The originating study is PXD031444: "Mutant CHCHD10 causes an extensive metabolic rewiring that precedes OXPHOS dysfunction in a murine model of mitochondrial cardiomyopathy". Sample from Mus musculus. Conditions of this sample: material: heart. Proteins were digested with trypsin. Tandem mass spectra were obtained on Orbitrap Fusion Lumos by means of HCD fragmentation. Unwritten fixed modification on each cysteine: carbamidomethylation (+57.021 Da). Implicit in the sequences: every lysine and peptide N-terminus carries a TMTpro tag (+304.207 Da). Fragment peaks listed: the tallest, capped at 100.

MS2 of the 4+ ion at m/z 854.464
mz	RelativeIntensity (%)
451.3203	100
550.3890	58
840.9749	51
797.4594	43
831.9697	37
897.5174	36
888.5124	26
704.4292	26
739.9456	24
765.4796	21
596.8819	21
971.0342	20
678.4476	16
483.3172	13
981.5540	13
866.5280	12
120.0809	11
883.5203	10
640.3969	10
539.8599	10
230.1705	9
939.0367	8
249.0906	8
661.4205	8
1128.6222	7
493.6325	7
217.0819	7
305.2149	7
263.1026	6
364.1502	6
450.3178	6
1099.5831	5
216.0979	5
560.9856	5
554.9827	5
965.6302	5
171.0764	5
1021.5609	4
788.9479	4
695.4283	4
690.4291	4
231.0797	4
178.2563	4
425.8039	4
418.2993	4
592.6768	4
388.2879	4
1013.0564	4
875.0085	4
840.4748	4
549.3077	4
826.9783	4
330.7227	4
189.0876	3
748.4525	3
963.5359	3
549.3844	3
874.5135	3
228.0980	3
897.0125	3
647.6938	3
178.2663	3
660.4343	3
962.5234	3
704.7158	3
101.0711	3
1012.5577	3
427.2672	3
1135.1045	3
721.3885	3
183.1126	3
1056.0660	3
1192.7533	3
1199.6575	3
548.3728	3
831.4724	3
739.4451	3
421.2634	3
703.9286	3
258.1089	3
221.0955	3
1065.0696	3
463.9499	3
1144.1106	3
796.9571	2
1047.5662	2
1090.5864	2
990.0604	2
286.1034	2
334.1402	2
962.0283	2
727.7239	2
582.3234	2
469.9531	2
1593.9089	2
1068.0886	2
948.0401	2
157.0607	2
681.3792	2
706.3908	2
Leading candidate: LKDLNSQADSLM[+15.9949]TSSAFDTSQVK [99%]
Modified residues: oxidation on M12; Chemical formula: C128[13C]21H247N31[15N]6O50S; Cleavages seen: 22 of 22; Neutral mass: 3413.827 Da
Ions assigned:
451.32 y(1)
550.39 y(2)
678.45 y(3)
765.48 y(4)
866.53 y(5)
981.55 y(6)
1128.62 y(7)
1199.66 y(8)
418.30 b(1)
425.80 b(2) 2+
965.63 b(3)
483.32 b(3) 2+
539.86 b(4) 2+
1192.75 b(5)
596.88 b(5) 2+
640.40 b(6) 2+
704.43 b(7) 2+
739.95 b(8) 2+
1593.91 b(9)
797.46 b(9) 2+
840.97 b(10) 2+
897.52 b(11) 2+
971.03 b(12) 2+
1021.56 b(13) 2+
1065.07 b(14) 2+
1144.11 b(16) 2+
660.43 y(3)-H2O
661.42 y(3)-NH3
748.45 y(4)-NH3
963.54 y(6)-H2O
695.43 b(7)-H2O 2+
788.95 b(9)-NH3 2+
831.97 b(10)-H2O 2+
888.51 b(11)-H2O 2+
962.03 b(12)-H2O 2+
962.52 b(12)-NH3 2+
1012.56 b(13)-H2O 2+
1056.07 b(14)-H2O 2+
1099.58 b(15)-H2O 2+
1135.10 b(16)-H2O 2+
171.08 internal TS-H2O
189.09 internal TS
216.10 internal SQ
217.08 internal DT
221.10 internal M[+15.9949]T-CO
231.08 internal M[+15.9949]T-H2O
249.09 internal M[+15.9949]T
263.10 internal FD
334.14 internal AFD
364.15 internal FDT
101.07 imm Q
120.08 imm F
305.21 tag ion
1013.06 b(13)-H2O 2+ isotope